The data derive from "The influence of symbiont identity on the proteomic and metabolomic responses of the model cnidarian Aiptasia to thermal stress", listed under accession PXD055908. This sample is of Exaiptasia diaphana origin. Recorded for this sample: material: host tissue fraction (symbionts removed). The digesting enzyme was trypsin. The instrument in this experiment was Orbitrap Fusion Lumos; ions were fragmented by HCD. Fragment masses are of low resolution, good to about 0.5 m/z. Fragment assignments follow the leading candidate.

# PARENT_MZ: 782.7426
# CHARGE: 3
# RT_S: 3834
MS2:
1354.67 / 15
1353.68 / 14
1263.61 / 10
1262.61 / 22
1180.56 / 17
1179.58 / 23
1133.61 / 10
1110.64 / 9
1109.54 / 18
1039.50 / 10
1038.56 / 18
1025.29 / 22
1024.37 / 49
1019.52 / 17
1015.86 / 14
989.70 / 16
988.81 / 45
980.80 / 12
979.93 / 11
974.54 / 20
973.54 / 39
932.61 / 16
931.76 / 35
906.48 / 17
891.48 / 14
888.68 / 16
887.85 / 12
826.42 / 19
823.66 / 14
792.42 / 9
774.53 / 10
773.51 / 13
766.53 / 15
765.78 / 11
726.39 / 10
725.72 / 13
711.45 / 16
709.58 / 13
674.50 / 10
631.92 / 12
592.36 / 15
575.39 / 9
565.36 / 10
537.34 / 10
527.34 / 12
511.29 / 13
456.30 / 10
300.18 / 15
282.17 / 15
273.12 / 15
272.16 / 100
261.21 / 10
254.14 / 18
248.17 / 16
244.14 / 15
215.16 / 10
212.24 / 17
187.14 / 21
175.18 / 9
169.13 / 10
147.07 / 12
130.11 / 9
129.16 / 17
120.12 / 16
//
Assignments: 147.07 = y1, 248.17 = y2, 575.39 = y5, 709.58 = y13++, 511.29 = y14+++, 823.66 = y15++, 887.85 = y16++, 931.76 = y17++, 988.81 = y18++, 1024.37 = y19++, 1109.54 = y21++, 187.14 = b2, 300.18 = b3, 129.16 = y1-H2O, 456.30 = y4-H2O, 169.13 = b2-H2O, 282.17 = b3-H2O, 272.16 = a3
Peptide call: EGIANSEDIGRDLSSVQTLITK
Probability correct: 98%
Mods: none; Formula: C98H168N28O38; Mass error: -0.6 ppm; Bond coverage: 12 of 21; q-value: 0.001; Protein match: Spectrin alpha chain (A0A913XIN2); Organism: Exaiptasia diaphana; Order not shown by the fragments: G10-Q17, T18-I20